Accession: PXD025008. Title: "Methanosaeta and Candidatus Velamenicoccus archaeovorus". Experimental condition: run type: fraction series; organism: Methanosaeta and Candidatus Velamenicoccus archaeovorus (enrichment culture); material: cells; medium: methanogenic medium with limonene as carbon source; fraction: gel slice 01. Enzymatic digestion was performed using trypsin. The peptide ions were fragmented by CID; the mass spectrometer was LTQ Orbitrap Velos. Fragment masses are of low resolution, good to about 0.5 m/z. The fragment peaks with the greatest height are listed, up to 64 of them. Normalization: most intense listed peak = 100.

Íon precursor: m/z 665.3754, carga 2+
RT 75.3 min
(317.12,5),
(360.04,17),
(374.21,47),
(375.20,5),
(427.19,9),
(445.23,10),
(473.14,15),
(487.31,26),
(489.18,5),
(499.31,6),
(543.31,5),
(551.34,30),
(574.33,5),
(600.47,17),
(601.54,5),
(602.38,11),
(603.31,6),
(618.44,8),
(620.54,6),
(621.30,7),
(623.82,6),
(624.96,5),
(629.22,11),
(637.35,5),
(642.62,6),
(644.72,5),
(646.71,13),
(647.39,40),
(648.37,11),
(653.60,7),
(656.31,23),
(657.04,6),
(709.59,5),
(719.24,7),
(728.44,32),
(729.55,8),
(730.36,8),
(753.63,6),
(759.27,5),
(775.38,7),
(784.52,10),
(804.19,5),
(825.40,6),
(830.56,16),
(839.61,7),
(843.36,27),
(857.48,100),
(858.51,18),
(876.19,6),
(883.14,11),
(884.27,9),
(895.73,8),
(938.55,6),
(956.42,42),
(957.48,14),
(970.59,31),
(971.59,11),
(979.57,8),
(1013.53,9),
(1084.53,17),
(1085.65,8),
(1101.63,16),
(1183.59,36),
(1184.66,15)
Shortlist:
* LDMIEQLLGAVK 0.99
Mods: none
Theoretical neutral mass: 1328.7374 Da
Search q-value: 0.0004
Assigned peaks: y3 at 317.12, b3 at 360.04, y4 at 374.21, y4 isotope at 375.20, a4 at 445.23, b4 at 473.14, y5 at 487.31, y10(2+) at 551.34, a5 at 574.33, y6 at 600.47, y6 isotope at 601.54, b5 at 602.38, p-18(2+) at 656.31, y7 at 728.44, y7 isotope at 729.55, b6 at 730.36, b7-18 at 825.40, y8-18 at 839.61, b7 at 843.36, y8 at 857.48, y8 isotope at 858.51, b8-18 at 938.55, b8 at 956.42, b8 isotope at 957.48, y9 at 970.59, y9 isotope at 971.59, b9 at 1013.53, b10 at 1084.53, b10 isotope at 1085.65, y10 at 1101.63, b11 at 1183.59, b11 isotope at 1184.66